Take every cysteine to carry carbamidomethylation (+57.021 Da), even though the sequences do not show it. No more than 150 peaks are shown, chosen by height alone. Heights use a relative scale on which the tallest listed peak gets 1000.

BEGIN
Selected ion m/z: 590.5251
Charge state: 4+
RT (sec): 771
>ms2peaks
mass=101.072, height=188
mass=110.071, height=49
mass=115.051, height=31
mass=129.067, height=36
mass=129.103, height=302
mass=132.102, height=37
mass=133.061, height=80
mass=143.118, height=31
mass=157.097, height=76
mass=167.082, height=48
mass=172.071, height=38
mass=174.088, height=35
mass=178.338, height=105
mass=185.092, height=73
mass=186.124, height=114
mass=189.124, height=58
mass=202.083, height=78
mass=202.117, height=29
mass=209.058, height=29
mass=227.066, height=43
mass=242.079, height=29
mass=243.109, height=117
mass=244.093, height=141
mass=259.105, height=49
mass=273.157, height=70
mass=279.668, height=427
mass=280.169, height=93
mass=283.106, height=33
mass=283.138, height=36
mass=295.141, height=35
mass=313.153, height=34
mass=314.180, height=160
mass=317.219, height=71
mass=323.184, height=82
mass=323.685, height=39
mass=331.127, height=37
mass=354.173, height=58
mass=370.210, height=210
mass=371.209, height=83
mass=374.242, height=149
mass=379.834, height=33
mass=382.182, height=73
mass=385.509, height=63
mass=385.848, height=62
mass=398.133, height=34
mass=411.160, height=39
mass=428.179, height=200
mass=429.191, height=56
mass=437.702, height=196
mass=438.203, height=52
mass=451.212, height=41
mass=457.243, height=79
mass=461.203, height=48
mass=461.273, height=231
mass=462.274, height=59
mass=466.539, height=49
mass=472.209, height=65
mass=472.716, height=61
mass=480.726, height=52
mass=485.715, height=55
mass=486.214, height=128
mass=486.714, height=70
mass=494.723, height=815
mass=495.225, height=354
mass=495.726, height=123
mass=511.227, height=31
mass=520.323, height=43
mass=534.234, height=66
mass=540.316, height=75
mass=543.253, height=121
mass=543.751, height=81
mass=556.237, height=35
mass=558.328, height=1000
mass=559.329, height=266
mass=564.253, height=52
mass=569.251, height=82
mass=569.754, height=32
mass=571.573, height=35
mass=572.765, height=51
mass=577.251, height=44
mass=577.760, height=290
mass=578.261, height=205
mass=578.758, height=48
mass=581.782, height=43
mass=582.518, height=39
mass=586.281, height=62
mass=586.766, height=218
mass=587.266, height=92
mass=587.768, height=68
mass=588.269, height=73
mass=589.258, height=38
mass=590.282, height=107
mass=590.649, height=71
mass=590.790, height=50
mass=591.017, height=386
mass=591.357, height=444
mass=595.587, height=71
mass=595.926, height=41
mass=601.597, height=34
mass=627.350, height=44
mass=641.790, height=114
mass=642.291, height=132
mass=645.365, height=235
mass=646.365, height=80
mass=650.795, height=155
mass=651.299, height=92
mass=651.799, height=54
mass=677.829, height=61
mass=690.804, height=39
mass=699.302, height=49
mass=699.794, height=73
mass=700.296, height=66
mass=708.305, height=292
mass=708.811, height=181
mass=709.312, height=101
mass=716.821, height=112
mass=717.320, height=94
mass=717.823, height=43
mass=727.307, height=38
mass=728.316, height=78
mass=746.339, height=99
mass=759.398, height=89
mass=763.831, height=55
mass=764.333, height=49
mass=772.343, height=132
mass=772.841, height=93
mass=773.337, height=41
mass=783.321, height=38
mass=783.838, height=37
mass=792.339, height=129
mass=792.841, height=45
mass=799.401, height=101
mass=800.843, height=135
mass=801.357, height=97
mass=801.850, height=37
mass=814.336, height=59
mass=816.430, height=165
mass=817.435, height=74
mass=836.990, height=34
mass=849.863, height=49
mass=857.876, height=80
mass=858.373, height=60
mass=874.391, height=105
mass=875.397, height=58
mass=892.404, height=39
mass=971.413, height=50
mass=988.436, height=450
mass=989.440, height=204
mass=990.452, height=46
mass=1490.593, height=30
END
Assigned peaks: [(132.102, "y1 +L"), (189.124, "y2 +G"), (317.219, "y3 +K"), (374.242, "y4 +G"), (461.273, "y5 +S"), (558.328, "y6 +P"), (279.668, "y6²⁺"), (645.365, "y7 +S"), (323.184, "y7²⁺"), (759.398, "y8 +N"), (816.430, "y9 +G"), (115.051, "b2 +GG"), (243.109, "b3 +Q"), (451.212, "b5 +AH"), (746.339, "b8 +HGT"), (874.391, "b9 +Q"), (437.702, "b9²⁺"), (988.436, "b10 +N"), (494.723, "b10²⁺"), (543.253, "b11²⁺ +P"), (586.766, "b12²⁺ +S"), (650.795, "b13²⁺ +Q"), (708.305, "b14²⁺ +D"), (772.343, "b15²⁺ +Q"), (800.843, "b16²⁺ +G"), (534.234, "b16³⁺"), (857.876, "b17²⁺ +N"), (540.316, "y6-H2O"), (627.350, "y7-H2O"), (314.180, "y7-H2O²⁺"), (799.401, "y9-NH3"), (677.829, "y14-NH3²⁺"), (728.316, "b8-H2O"), (429.191, "b9-NH3²⁺"), (971.413, "b10-NH3"), (485.715, "b10-H2O²⁺"), (486.214, "b10-NH3²⁺"), (577.760, "b12-H2O²⁺"), (641.790, "b13-H2O²⁺"), (642.291, "b13-NH3²⁺"), (699.302, "b14-H2O²⁺"), (699.794, "b14-NH3²⁺"), (763.831, "b15-NH3²⁺"), (792.339, "b16-NH3²⁺"), (586.281, "precursor-NH3⁴⁺"), (157.097, "PS-CO internal"), (167.082, "PS-H2O internal"), (172.071, "GN internal"), (174.088, "NS-CO internal"), (185.092, "PS internal"), (186.124, "GK internal"), (202.083, "NS internal"), (244.093, "QD internal"), (259.105, "GNS internal"), (273.157, "SGK internal"), (295.141, "PSQ-H2O internal"), (313.153, "PSQ internal"), (331.127, "SQD internal"), (370.210, "PSGK internal"), (428.179, "PSQD internal"), (556.237, "PSQDQ internal"), (101.072, "imm. Q"), (110.071, "imm. H"), (280.169, "y6²⁺ M+1"), (323.685, "y7²⁺ M+1"), (371.209, "PSGK internal M+1"), (438.203, "b9²⁺ M+1"), (462.274, "y5 M+1"), (486.714, "b10-NH3²⁺ M+1"), (495.225, "b10²⁺ M+1"), (495.726, "b10²⁺ M+2"), (543.751, "b11²⁺ M+1"), (559.329, "y6 M+1"), (578.261, "b12-H2O²⁺ M+1"), (578.758, "b12-H2O²⁺ M+2"), (587.266, "b12²⁺ M+1"), (587.768, "b12²⁺ M+2"), (588.269, "b12²⁺ M+3"), (646.365, "y7 M+1"), (651.299, "b13²⁺ M+1"), (651.799, "b13²⁺ M+2"), (700.296, "b14-NH3²⁺ M+1"), (708.811, "b14²⁺ M+1"), (709.312, "b14²⁺ M+2"), (764.333, "b15-NH3²⁺ M+1"), (772.841, "b15²⁺ M+1"), (773.337, "b15²⁺ M+2"), (792.841, "b16-NH3²⁺ M+1"), (801.357, "b16²⁺ M+1"), (801.850, "b16²⁺ M+2"), (817.435, "y9 M+1"), (858.373, "b17²⁺ M+1"), (875.397, "b9 M+1"), (989.440, "b10 M+1"), (990.452, "b10 M+2")]
Sequence: GGQAHHGTQNPSQDQGNSPSGKGL - secure
PTMs: none
Formula: C94H147N35O37
Monoisotopic mass: 2358.0697 Da
Precursor mass error: +0.7 ppm
Backbone bonds with an ion: 19 of 23
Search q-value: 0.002
Protein match: Semenogelin-2 (SEMG2, Q02383)
Taxon: Homo sapiens
Observed mass: 2358.071 Da
Peptide ends: one end was not made by the enzyme

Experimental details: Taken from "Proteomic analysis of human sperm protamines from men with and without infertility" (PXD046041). The material is from Homo sapiens. Experimental condition: material: sperm; extract: acid-extracted protamines, gel bands of protamine 1 and 2. The peptides result from digestion with chymotrypsin. Spectrometer: Orbitrap Fusion Lumos.